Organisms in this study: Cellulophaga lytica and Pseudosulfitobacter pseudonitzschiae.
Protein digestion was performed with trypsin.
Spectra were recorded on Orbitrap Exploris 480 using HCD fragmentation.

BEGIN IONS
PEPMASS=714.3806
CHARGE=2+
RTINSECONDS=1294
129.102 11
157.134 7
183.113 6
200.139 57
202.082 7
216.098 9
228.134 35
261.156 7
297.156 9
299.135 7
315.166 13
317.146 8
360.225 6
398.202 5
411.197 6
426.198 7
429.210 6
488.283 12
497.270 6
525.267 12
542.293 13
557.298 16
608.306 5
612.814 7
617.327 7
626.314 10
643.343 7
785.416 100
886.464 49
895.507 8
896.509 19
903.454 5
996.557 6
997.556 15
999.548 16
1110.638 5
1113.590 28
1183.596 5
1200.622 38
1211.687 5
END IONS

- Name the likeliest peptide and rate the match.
  NLSNLTPAEGAVNK
Estimated confidence: 99%

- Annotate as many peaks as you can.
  {"y1-H2O": 129.10, "a2": 200.14, "internal SN": 202.08, "b2": 228.13, "y2": 261.16, "b3-H2O": 297.16, "b3": 315.17, "y3": 360.23, "b4-H2O": 411.20, "internal PAEGA": 426.20, "b4": 429.21, "y5": 488.28, "b5-NH3": 525.27, "b5": 542.29, "y11 2+": 557.30, "y6": 617.33, "b6-NH3": 626.31, "b6": 643.34, "y8": 785.42, "y9": 886.46, "y10": 999.55, "y11": 1113.59, "y12-NH3": 1183.60, "y12": 1200.62}

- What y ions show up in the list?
  y2, y3, y5, y6, y8, y9, y10, y11 and y12.

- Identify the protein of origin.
  Large ribosomal subunit protein uL15 (rplO, F0RF11, Cellulophaga lytica), residues 2 to 15.